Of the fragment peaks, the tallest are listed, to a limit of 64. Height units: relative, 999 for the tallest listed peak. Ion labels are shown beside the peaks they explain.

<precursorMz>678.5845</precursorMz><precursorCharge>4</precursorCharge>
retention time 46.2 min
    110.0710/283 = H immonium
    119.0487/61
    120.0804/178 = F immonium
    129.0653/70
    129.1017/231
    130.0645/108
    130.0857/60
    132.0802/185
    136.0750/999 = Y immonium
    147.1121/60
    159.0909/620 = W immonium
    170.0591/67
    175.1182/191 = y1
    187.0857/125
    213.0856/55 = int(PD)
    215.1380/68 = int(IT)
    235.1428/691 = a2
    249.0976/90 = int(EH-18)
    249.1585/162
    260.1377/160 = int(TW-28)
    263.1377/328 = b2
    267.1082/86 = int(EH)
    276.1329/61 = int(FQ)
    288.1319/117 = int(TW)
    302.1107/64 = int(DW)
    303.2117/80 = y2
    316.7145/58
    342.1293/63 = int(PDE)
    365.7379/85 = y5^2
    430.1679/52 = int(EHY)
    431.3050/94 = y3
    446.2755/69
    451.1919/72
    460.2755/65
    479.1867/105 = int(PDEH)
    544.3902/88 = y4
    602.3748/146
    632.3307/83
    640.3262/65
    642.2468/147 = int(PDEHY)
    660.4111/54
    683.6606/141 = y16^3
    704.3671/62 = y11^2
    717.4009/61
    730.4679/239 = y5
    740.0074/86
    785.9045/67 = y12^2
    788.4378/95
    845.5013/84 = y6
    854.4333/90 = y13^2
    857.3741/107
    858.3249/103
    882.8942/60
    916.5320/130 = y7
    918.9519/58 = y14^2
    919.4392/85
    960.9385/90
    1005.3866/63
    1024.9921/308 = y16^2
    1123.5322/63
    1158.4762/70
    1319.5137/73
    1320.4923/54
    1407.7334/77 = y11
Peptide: VYITWPDEHYSEFQADWLKKR
Confidence: 0.99
Mods: none
Formula: C128H179N31O35
Precursor mass error: -3.3 ppm
Share of listed intensity explained: 68%
Bonds covered: 13 of 20
Protein: Gamma-butyrobetaine dioxygenase (BBOX1, O75936)
Organism: Homo sapiens
Neutral mass: 2710.309 Da
Residues whose order the peaks leave open: V1-Y2, I3-W5, P6-D7, S11-Q14

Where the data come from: In terms of species, the sample is from Homo sapiens. The peptides come from proteins digested with trypsin. These are HCD spectra.